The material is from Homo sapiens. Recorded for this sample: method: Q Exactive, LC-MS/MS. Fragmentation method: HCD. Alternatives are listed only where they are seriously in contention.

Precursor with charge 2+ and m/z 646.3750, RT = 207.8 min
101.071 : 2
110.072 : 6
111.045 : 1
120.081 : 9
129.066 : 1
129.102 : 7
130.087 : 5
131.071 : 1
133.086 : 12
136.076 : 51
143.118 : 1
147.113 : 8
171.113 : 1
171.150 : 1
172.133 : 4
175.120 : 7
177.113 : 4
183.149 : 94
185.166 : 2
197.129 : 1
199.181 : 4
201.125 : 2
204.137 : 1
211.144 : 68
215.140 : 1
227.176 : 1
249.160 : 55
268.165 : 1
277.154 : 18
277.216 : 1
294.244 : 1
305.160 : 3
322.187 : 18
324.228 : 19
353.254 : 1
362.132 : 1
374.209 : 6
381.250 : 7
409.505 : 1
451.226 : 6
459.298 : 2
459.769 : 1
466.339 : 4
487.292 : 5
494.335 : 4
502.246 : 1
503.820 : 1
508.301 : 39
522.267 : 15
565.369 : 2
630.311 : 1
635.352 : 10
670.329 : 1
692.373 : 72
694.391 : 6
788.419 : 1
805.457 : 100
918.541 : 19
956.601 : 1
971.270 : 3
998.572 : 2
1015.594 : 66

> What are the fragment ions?
y_1 175.120 | y_2 322.187 | y_3 451.226 | y_4 522.267 | y_5 635.352 | y_6 692.373 | y_7 805.457 | y_8 918.541 | y_8 2+ 459.769 | y_9 1015.594 | y_9 2+ 508.301 | b_2 277.154 | b_3 374.209 | b_4 487.292 | y_2-NH3 305.160 | y_9-NH3 998.572 | a_2 249.160 | a_4 459.298 | internal LG-CO 143.118 | internal LG 171.113 | internal LP-CO 183.149 | internal IL-CO 199.181 | internal LP 211.144 | internal IL 227.176 | internal LPI 324.228 | internal PILG 381.250 | internal PILGL 494.335 | internal PILGLA 565.369 | F immonium 120.081 | Y immonium 136.076

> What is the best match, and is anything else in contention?
YLPILGLAEFR
How sure: 0.99
Runners-up: nothing close